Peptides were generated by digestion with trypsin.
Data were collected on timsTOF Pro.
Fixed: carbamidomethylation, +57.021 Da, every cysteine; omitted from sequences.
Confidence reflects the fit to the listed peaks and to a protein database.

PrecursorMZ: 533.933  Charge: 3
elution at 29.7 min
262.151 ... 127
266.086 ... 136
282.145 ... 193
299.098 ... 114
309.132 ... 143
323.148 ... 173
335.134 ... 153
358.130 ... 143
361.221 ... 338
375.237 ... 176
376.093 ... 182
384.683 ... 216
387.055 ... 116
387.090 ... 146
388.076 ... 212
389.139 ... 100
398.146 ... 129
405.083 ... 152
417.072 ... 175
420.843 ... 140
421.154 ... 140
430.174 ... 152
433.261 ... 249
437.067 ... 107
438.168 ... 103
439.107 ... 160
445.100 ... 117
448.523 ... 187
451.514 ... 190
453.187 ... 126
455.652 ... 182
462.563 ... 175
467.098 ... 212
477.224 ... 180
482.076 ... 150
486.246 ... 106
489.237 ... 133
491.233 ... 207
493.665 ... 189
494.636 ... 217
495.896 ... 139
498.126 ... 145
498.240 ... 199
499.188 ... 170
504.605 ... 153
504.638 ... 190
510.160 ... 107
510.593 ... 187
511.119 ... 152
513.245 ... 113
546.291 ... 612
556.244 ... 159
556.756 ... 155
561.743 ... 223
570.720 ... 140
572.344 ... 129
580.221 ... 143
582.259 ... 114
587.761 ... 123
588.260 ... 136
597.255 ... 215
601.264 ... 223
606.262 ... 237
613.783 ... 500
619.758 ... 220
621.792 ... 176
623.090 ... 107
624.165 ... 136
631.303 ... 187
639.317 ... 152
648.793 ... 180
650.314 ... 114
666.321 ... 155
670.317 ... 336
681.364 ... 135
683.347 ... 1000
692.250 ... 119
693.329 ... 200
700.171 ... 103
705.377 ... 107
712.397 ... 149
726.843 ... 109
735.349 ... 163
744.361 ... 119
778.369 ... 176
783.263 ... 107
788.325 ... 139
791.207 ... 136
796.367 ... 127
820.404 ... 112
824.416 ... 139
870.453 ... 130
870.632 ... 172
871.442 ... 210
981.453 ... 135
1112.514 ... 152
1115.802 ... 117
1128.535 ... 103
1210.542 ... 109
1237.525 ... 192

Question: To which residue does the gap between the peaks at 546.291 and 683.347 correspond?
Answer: The spacing of 137.056 matches histidine (H), whose residue mass is 137.059.

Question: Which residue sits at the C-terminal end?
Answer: Arginine [R].

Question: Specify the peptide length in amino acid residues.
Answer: 13 residues in total.

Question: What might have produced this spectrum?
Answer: IFINNEWHNAVSR - very strong, 99%

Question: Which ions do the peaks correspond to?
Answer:
262.151 → y2
361.221 → y3
546.291 → y5
683.347 → y6
1112.514 → y9
556.756 → y9^2
613.783 → y10^2
670.317 → y11^2
666.321 → y6-NH3
981.453 → y8-NH3
491.233 → y8-NH3^2
735.349 → y12-NH3^2
358.130 → internal NNE
489.237 → internal FINN

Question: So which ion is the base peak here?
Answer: m/z 683.347 represents y6, namely the last 6 residues (HNAVSR), charge 1+.

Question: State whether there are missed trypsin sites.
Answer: It has none.

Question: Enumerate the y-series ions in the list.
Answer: y2, y3, y5, y6, y9, y10 and y11.